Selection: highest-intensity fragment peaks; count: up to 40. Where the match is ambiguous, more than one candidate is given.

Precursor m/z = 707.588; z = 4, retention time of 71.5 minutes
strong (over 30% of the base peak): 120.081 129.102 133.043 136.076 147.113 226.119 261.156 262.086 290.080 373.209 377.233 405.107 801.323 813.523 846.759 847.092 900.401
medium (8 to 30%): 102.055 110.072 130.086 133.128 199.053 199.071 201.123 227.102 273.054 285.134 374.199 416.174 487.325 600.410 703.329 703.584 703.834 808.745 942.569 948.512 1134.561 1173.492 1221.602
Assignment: C[Carbamidomethyl]EDLEC[Carbamidomethyl]YVKEMDANKENVILINK - probable, 90%
PTMs: carbamidomethylation on C1 and carbamidomethylation on C6
Calculated mass: 2826.3238 Da
Matched intensity: 55%
Bonds covered: 8 of 22
From protein: Large subunit GTPase 1 homolog (LSG1, Q9H089)
Location: 191-213
Species: Homo sapiens
Peaks accounted for: E immonium at 102.055, y1-H2O at 129.102, y1-NH3 at 130.086, a1 at 133.043, Y immonium at 136.076, y1 at 147.113, y2 at 261.156, a2 at 262.086, b2 at 290.080, b3 at 405.107, y4 at 487.325, y5 at 600.410, prec-NH3++++ at 703.329, prec-NH3++++ iso1 at 703.584, prec-NH3++++ iso2 at 703.834, y7 at 813.523, y21+++ at 846.759, y21+++ iso1 at 847.092, y8 at 942.569

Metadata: The sample under study is from Homo sapiens. Experimental condition: extract: whole proteome; method: triplex SILAC (light/medium/heavy), basic reversed-phase fractionation, Q Exactive; silac mix: light DMSO, medium lenalidomide 1 uM, heavy lenalidomide 10 uM; fraction: 04. Proteolysis was carried out with trypsin. Tandem mass spectra were obtained by HCD.